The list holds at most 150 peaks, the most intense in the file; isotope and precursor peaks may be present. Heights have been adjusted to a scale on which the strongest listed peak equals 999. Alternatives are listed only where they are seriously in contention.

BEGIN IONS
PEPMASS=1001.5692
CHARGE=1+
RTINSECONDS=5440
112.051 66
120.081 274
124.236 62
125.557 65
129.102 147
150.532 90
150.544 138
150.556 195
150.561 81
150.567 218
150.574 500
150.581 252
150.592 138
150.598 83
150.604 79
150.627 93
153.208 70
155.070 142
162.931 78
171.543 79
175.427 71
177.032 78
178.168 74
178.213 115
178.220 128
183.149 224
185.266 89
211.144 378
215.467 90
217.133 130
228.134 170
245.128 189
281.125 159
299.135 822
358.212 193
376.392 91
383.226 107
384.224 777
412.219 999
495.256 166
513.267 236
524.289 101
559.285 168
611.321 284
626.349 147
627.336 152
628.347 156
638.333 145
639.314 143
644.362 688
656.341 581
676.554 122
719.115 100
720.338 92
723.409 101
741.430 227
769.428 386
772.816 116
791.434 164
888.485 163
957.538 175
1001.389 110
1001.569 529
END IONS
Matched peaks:
- 644.36: y(6)
- 791.43: y(7)
- 888.49: y(8)
- 211.14: b(2)
- 358.21: b(3)
- 656.34: b(6)
- 769.43: b(7)
- 626.35: y(6)-H2O
- 627.34: y(6)-NH3
- 524.29: b(5)-H2O
- 638.33: b(6)-H2O
- 639.31: b(6)-NH3
- 183.15: a(2)
- 628.35: a(6)
- 741.43: a(7)
- 1001.57: precursor
- 281.13: internal-PSN-H2O
- 299.14: internal-PSN
- 412.22: internal-PSNI
- 513.27: internal-PSNIT
- 120.08: immonium F
Plausible peptides:
* LPFPSNITL (high)
Mods: none
Elemental formula: C48H76N10O13
Bond coverage: 5 of 8
Protein match: Telomerase protein component 1 (TEP1, Q99973)
Neutral mass: 1000.562 Da
Order taken from the database: P4-N6, T8-L9

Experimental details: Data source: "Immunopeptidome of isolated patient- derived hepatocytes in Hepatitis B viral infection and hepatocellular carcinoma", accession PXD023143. The biological source of the sample is Homo sapiens. The sample: extract: HLA-I bound peptides (immunoprecipitation). Measurement was carried out with no protease digestion. Precursors were fragmented using HCD; instrument: Orbitrap Fusion Lumos.